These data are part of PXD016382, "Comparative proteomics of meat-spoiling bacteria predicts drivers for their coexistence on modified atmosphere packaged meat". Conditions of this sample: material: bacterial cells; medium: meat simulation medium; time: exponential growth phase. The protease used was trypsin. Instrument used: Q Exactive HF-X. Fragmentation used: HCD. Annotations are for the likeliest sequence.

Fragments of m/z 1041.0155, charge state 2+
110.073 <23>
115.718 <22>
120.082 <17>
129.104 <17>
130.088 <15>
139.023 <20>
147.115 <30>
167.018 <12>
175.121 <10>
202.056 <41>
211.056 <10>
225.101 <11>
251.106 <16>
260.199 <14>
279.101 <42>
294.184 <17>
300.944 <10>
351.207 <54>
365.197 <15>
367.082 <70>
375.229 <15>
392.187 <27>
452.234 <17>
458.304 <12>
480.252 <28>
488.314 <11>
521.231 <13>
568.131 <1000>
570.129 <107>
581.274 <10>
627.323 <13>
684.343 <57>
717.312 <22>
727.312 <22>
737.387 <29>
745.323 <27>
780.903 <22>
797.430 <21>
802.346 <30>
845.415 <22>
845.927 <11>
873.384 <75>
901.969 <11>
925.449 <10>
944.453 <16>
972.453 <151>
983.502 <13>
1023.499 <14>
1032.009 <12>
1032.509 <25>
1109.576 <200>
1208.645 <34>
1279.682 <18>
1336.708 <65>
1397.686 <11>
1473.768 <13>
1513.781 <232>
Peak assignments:
ion	m/z
y1 +K	147.115
y2 +F	294.184
y3 +G	351.207
y4 +E	480.252
y5 +F	627.323
y6 +G	684.343
y7 +I	797.430
y10 +PSQ	1109.576
y11 +V	1208.645
y12 +A	1279.682
y13 +G	1336.708
y14 +H	1473.768
y14 2+	737.387
y15 2+ +S	780.903
y17 2+ +IE	901.969
y18 2+ +Y	983.502
b2 +DY	279.101
b3 +I	392.187
b4 +E	521.231
b6 +SH	745.323
b7 +G	802.346
b8 +A	873.384
b9 +V	972.453
b13	1397.686
y1-H2O	129.104
y1-NH3	130.088
b6-H2O	727.312
a2	251.106
a9	944.453
p-H2O 2+	1032.009
p-NH3 2+	1032.509
internal-SH	225.101
internal-HGAV	365.197
Imm-H	110.073
Imm-F	120.082
Possible peptides:
1) DYIESHGAVPSQIGFEGFK - near certain
Modified residues: none | Chemical formula: C95H137N23O30 | Mass error: +12.6 ppm | Explained intensity: 41% | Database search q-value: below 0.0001 | Protein: Methionine aminopeptidase (map, A0A9Q3SUJ8) | Protein positions: 46-64 | Organism: Leuconostoc gasicomitatum | Precursor neutral mass: 2080.016 Da | Residues the ladder does not order: P10-Q12